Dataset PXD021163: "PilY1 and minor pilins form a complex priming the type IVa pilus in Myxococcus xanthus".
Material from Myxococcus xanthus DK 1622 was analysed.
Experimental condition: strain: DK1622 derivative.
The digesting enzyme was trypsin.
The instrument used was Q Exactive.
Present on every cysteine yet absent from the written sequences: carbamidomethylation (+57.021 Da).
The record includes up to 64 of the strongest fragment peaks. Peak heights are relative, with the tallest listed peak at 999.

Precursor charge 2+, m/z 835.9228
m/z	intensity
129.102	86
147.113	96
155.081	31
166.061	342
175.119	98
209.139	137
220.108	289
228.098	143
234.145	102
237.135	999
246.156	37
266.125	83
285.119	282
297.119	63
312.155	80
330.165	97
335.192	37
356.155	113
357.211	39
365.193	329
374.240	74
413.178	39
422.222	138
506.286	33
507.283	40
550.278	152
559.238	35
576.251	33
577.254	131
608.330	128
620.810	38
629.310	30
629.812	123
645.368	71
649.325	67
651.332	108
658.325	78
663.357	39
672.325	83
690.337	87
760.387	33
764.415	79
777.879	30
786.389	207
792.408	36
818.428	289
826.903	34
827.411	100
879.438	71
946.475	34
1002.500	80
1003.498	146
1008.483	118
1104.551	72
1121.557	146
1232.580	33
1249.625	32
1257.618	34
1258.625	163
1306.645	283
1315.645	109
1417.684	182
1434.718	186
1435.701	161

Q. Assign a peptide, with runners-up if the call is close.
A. VHQGQIEDLTQSTSK [0.99]

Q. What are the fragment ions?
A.
* 237.135 = b2
* 365.193 = b3
* 1306.645 = y12
* 786.389 = y14++
* 1434.718 = y13
* 1417.684 = y13-NH3
* 550.278 = b5
* 1003.498 = b9-NH3
* 1121.557 = b10
* 209.139 = a2
* 1008.483 = y9
* 651.332 = y6
* 234.145 = y2
* 827.411 = parent-NH3++
* 330.165 = internal DLT
* 147.113 = y1
* 129.102 = y1-H2O
* 266.125 = internal HQ
* 312.155 = internal DLT-H2O
* 1002.500 = b9-H2O
* 764.415 = y7
* 879.438 = y8
* 663.357 = b6
* 335.192 = y3
* 792.408 = b7
* 1232.580 = b11-NH3
* 1249.625 = b11
* 777.879 = y14-NH3++

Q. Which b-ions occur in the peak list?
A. b2, b3, b5, b6, b7, b10 and b11.